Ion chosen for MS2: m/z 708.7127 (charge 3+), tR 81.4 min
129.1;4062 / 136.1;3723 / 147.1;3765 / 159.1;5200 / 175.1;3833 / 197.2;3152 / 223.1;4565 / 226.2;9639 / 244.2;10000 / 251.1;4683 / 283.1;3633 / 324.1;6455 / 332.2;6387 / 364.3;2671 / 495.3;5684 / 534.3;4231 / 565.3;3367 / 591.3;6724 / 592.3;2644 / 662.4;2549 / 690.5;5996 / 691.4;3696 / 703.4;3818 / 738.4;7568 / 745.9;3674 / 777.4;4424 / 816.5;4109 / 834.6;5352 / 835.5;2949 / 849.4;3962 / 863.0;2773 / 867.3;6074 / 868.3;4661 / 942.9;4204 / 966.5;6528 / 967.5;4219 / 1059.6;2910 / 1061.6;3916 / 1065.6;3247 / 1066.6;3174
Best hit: HILGLGVSGPQVVEGWYGQK
Confidence: very high, 99%
Next best: none in contention
Modifications: none; Elemental formula: C98H150N26O27; Precursor error: -0.0 ppm; Intensity explained: 60%; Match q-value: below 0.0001; Measured neutral mass: 2123.116 Da; Order not shown by the fragments: H1-I2, G4-L5, P10-Q11, G15-W16, G18-Q19
Fragment ions:
738.4 y6
591.3 b6
966.5 y8
332.2 y3
867.3 y7
690.5 b7
495.3 y4
834.6 b9
159.1 Imm-W
251.1 b2
223.1 a2
777.4 b8
534.3 b5
967.5 y8 isotope
816.5 b9-H2O
129.1 y1-H2O
147.1 y1
136.1 Imm-Y
1065.6 y9
835.5 b9 isotope
1059.6 b11
364.3 b3
592.3 b6 isotope
662.4 a7

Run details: The sample was prepared from Mycolicibacterium smegmatis. Experimental condition: material: whole cells; medium: Middlebrook 7H9; time: mid-exponential phase (OD600 0.8); genotype: nagA deletion mutant. Protease: trypsin. Instrument = Orbitrap Fusion. MS2 resolution: low (0.5 m/z tolerance).